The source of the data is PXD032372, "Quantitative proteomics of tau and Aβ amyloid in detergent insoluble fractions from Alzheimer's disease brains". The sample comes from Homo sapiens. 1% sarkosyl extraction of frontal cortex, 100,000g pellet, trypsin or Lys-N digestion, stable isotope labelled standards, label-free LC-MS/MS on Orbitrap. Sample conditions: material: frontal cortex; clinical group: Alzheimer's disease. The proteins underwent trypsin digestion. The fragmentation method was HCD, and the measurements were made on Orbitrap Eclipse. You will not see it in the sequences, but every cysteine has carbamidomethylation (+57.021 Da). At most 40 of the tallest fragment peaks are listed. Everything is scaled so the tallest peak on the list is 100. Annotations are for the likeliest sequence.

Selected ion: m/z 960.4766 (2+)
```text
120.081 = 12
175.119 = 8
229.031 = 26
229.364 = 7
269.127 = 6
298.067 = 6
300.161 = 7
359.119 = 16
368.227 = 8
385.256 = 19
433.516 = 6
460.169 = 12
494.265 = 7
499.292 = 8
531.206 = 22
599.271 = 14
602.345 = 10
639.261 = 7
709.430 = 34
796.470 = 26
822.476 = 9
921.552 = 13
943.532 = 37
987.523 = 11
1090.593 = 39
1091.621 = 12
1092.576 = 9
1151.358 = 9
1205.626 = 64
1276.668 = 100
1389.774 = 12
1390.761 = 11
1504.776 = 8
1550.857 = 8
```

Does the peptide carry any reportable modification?
Affirmative: deamidation on N8.

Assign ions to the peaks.
  175.119 y1
  385.256 y3
  499.292 y4
  709.430 y6
  796.470 y7
  943.532 y8
  1090.593 y9
  1205.626 y10
  1276.668 y11
  1389.774 y12
  1504.776 y13
  531.206 b5
  368.227 y3-NH3
  359.119 internal END
  460.169 internal TEND
  120.081 imm F

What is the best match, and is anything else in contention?
ATENDIAN(deam)FFSPLNPIR
Confidence in the match: high

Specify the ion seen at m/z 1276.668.
m/z 1276.668 is y11: the last 11 residues (ANFFSPLNPIR), charge 1+.

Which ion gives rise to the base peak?
The annotation at m/z 1276.668 is y11, which stands for the last 11 residues (ANFFSPLNPIR), charge 1+.

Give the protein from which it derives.
Heterogeneous nuclear ribonucleoprotein H3 (HNRNPH3, P31942), residues 206 to 222.

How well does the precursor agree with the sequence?
Error -2.0 ppm vs. calculated m/z 960.4785.